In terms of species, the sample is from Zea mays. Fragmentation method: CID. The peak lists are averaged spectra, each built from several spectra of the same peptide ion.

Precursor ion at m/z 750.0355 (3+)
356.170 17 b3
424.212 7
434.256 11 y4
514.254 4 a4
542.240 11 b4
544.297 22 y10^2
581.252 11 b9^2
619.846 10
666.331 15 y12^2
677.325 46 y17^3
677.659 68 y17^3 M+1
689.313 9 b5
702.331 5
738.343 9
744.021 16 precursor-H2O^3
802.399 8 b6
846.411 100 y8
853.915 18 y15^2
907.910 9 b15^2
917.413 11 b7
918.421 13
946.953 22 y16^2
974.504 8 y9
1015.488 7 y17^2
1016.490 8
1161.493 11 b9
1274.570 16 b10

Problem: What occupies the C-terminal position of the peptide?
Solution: Residue: lysine (K).

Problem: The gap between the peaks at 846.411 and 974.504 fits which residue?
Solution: The spacing comes out at 128.093. That corresponds to lysine (K), residue mass 128.095.

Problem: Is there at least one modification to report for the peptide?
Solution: None.

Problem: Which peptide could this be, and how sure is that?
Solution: FAHWFLDEDLKPAEDLSSK
Certainty: 0.99
Close rivals: none found